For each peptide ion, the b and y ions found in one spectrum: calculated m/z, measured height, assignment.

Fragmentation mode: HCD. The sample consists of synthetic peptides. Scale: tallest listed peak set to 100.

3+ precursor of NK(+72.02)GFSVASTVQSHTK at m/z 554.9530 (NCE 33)
147.113 29 y1;
158.087 4 b2++;
248.160 24 y2;
300.659 5 y5++;
315.166 87 b2;
350.193 5 y6++;
353.182 4 b6++;
372.188 17 b3;
385.219 21 y3;
388.701 4 b7++;
400.717 9 y7++;
432.217 17 b8++;
444.233 13 y8++;
472.251 41 y4;
479.751 9 y9++;
519.256 15 b4;
529.285 6 y10++;
600.310 71 y5;
606.288 34 b5;
646.336 5 y12++;
674.846 7 y13++;
699.378 58 y6;
705.357 26 b6;
776.394 8 b7;
800.426 56 y7;
887.458 100 y8;
958.495 78 y9;
1057.564 12 y10;
1144.596 11 y11

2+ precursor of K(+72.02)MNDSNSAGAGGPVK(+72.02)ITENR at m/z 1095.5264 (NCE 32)
175.119 18 y1;
289.162 48 y2;
332.164 16 b2;
418.204 32 y3;
446.207 23 b3;
519.252 100 y4;
561.234 20 b4;
632.336 68 y5;
648.266 10 b5;
671.360 1 y13++;
762.309 21 b6;
832.452 62 y6;
849.341 20 b7;
920.378 5 b8;
977.399 3 b9;
1028.573 48 y8;
1048.436 5 b10;
1085.595 33 y9;
1105.458 4 b11;
1142.616 90 y10;
1162.479 5 b12;
1213.654 17 y11;
1270.675 84 y12;
1341.712 31 y13;
1428.744 40 y14;
1542.787 19 y15;
1558.717 1 b15;
1629.819 8 y16;
1744.846 5 y17;
1858.889 3 y18

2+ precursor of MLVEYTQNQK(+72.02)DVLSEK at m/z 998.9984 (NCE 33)
147.113 24 y1;
245.132 100 b2;
276.155 17 y2;
344.200 32 b3;
363.187 55 y3;
473.243 16 b4;
476.271 31 y4;
575.340 24 y5;
690.367 30 y6;
890.483 31 y7;
1018.542 14 y8;
1132.584 41 y9;
1260.643 19 y10;
1361.691 30 y11;
1524.754 17 y12;
1653.797 18 y13

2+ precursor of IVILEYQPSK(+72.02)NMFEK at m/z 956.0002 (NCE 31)
147.113 9 y1;
213.160 100 b2;
276.155 5 y2;
326.244 67 b3;
423.224 11 y3;
439.328 12 b4;
478.231 1 y7++;
526.758 2 y8++;
554.264 12 y4;
568.370 9 b5;
622.350 1 b10++;
668.307 17 y5;
672.319 1 y10++;
731.434 4 b6;
736.840 1 y11++;
793.382 1 y12++;
859.492 1 b7;
868.423 5 y6;
882.948 1 b14++;
955.455 14 y7;
1052.508 85 y8;
1180.567 6 y9;
1343.630 19 y10;
1472.673 11 y11;
1585.757 6 y12;
1698.841 1 y13

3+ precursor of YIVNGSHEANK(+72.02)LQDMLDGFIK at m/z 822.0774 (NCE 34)
147.113 45 y1;
204.136 4 y3++;
260.197 37 y2;
277.155 100 b2;
376.223 7 b3;
407.265 9 y3;
464.287 79 y4;
579.314 46 y5;
643.312 27 b11++;
692.398 34 y6;
771.378 6 b7;
823.438 39 y7;
900.421 14 b8;
915.956 5 y15++;
938.465 79 y8;
943.459 4 b16++;
971.458 15 b9;
1066.524 63 y9;
1085.501 44 b10;
1094.539 32 y19++;
1179.608 34 y10;
1285.617 37 b11;
1379.724 5 y11;
1398.701 10 b12;
1493.767 11 y12;
1564.804 12 y13;
1693.847 7 y14

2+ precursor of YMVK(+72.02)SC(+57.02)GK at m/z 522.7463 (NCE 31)
147.113 10 y1;
204.134 27 y2;
295.111 100 b2;
297.651 1 b4++;
326.160 1 y5++;
394.180 7 b3;
441.215 1 y7++;
449.694 1 b7++;
451.197 7 y4;
594.296 1 b4;
651.313 1 y5;
681.328 1 b5

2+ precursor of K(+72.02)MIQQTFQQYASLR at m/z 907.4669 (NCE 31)
175.119 43 y1;
288.203 10 y2;
332.164 100 b2;
375.235 17 y3;
445.248 47 b3;
446.272 30 y4;
539.273 1 b8++;
557.288 1 y9++;
573.307 9 b4;
603.303 1 b9++;
609.336 20 y5;
685.347 3 y11++;
701.365 3 b5;
737.394 18 y6;
802.413 1 b6;
807.409 1 y13++;
865.453 49 y7;
949.481 2 b7;
1012.521 30 y8;
1077.540 1 b8;
1113.569 39 y9;
1241.627 31 y10;
1368.662 1 b10;
1369.686 34 y11;
1482.770 28 y12;
1613.810 3 y13;
1639.815 1 b13

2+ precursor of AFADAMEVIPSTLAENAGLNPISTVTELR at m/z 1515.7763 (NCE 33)
175.119 21 y1;
219.113 18 b2;
288.203 31 y2;
290.150 10 b3;
405.177 40 b4;
417.246 9 y3;
476.214 33 b5;
518.293 23 y4;
607.254 31 b6;
617.362 11 y5;
718.409 18 y6;
736.297 73 b7;
805.441 48 y7;
807.428 2 y15++;
835.365 62 b8;
918.525 4 y8;
948.450 12 b9;
1015.578 100 y9;
1042.055 2 y20++;
1129.621 49 y10;
1242.705 10 y11;
1299.727 48 y12;
1370.764 23 y13;
1484.807 32 y14;
1613.849 17 y15;
1684.886 28 y16;
1797.970 11 y17;
1899.018 5 y18;
1986.050 5 y19

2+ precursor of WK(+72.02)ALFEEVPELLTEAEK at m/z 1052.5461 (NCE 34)
147.113 6 y1;
276.155 5 y2;
347.193 12 y3;
387.203 71 b2;
458.240 84 b3;
476.235 12 y4;
571.324 7 b4;
577.283 30 y5;
690.367 17 y6;
718.392 4 b5;
764.408 1 b12++;
803.451 16 y7;
847.435 3 b6;
932.494 2 y8;
976.477 1 b7;
1029.546 100 y9;
1075.546 3 b8;
1128.615 19 y10;
1257.657 15 y11;
1386.700 19 y12;
1533.768 18 y13;
1646.852 8 y14;
1717.889 12 y15

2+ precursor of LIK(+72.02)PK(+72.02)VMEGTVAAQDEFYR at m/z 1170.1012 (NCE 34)
175.119 90 y1;
227.175 34 b2;
427.292 87 b3;
485.251 42 y3;
614.293 79 y4;
729.320 33 y5;
999.453 100 y8;
1256.591 97 y11;
1385.633 57 y12;
1516.674 97 y13;
1615.742 44 y14;
1912.911 24 y16

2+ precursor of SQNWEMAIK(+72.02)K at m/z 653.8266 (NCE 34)
147.113 36 y1;
216.098 86 b2;
330.141 24 b3;
347.229 100 y2;
460.313 29 y3;
516.220 4 b4;
531.350 27 y4;
662.391 43 y5;
791.433 43 y6;
977.512 33 y7;
1091.555 43 y8

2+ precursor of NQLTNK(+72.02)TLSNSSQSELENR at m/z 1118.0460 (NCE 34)
175.119 32 y1;
243.109 100 b2;
289.162 32 y2;
356.193 37 b3;
457.241 12 b4;
531.289 22 y4;
747.363 23 y6;
771.400 13 b6;
875.422 13 y7;
1049.486 17 y9;
1163.529 31 y10;
1250.561 86 y11;
1363.645 42 y12;
1464.693 54 y13;
1778.852 21 y15;
1879.899 17 y16

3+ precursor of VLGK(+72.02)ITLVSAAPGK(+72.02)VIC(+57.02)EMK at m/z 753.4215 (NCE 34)
147.113 100 y1;
213.160 58 b2;
270.181 23 b3;
278.153 35 y2;
470.297 53 b4;
583.381 28 b5;
684.429 87 b6;
797.513 85 b7;
1036.517 19 y8

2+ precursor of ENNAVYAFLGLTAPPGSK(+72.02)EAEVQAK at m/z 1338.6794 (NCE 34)
147.113 3 y1;
218.150 2 y2;
244.093 2 b2;
346.208 2 y3;
358.136 5 b3;
429.173 9 b4;
445.277 5 y4;
528.241 6 b5;
574.320 4 y5;
645.357 2 y6;
691.305 3 b6;
762.342 5 b7;
774.399 7 y7;
909.410 4 b8;
974.515 2 y8;
1022.494 2 b9;
1079.516 3 b10;
1118.569 9 y10;
1215.622 11 y11;
1312.674 100 y12;
1383.711 14 y13;
1484.759 10 y14;
1597.843 3 y15;
1654.865 10 y16;
1767.949 3 y17